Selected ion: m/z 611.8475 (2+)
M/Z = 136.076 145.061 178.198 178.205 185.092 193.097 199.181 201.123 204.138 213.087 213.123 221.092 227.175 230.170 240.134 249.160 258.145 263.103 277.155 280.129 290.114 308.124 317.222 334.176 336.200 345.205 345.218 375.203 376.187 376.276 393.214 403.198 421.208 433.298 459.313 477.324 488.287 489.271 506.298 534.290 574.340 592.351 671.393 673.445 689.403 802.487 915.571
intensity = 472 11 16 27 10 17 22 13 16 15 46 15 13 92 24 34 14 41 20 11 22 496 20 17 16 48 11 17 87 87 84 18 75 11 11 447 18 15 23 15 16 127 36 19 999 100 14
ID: SGYLLPDTK[TMT6plex] [firm]
Modified residues: a TMT 6/10/11-plex tag on K9 | Elemental formula: C53[13C]4H92N11[15N]O17 | Calculated monoisotopic mass: 1221.6808 Da | Intensity explained: 90% | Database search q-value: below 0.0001 | Protein match: Endoplasmin (Hsp90b1, P08113) | Residues: 725-733 | Taxon: Mus musculus | Precursor neutral mass: 1221.680 Da | Order taken from the database: S1-G2
Peak assignments: Imm-Y 136.076, b2 145.061, int. PD-CO 185.092, int. GY-CO 193.097, int. LL-CO 199.181, int. PD 213.087, int. GY 221.092, int. LL 227.175, intact tag 230.170, int. YL-CO 249.160, int. YL 277.155, a3 280.129, b3-H2O 290.114, b3 308.124, int. GYL 334.176, y4-H2O²⁺ 336.200, y4²⁺ 345.205, y1 376.276, a4 393.214, b4-H2O 403.198, b4 421.208, y2-H2O 459.313, y2 477.324, a5 506.298, b5 534.290, y3-H2O 574.340, y3 592.351, y4-H2O 671.393, y4 689.403, y5 802.487, y6 915.571

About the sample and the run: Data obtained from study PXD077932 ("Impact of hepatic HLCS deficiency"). The sample originates from Mus musculus. Experimental condition: run type: fraction series; material: liver; genotype: Hlcs floxed; time: 24 h fasted; tmt mix: eGFP-injected control and iCre-injected Hlcs liver knockout; fraction: 16. The protease here was trypsin. Setup: Orbitrap Fusion Lumos, HCD.